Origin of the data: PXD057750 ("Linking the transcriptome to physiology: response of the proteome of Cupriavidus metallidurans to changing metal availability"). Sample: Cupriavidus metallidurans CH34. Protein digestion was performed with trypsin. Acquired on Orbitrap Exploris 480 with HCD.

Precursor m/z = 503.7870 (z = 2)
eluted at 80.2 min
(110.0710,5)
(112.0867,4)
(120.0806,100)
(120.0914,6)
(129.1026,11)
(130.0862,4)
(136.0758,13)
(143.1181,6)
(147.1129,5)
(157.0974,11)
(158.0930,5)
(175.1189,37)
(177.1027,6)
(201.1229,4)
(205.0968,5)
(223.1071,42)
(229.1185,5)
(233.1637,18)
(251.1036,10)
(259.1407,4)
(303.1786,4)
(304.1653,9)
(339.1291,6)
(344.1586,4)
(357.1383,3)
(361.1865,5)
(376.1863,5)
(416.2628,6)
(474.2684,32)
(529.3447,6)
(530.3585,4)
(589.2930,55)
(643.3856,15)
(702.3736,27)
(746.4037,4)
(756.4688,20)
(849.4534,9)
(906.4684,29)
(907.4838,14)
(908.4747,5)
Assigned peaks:
- y1 +R, 175.1189
- y2 +Q, 303.1786
- y3 +L, 416.2628
- y4 +L, 529.3447
- y5 +N, 643.3856
- y6 +L, 756.4688
- b2 +SY, 251.1036
- y1-NH3, 158.0930
- a2, 223.1071
- imm(R-NH3), 112.0867
- imm(Y), 136.0758
Candidates:
* SYLNLLQR (confident)
Monoisotopic mass: 1005.5607 Da; Precursor mass error: -1.3 ppm; Share of listed intensity explained: 28%; Bond coverage: 6 of 7; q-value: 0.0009; Species: Cupriavidus metallidurans; Order taken from the database: S1-Y2
Looks chimeric with: VGFIDIADR (2+, m/z 503.27): b2 157.0974, b3 304.1653, y4 474.2684, y5 589.2930, y6 702.3736, y8 906.4684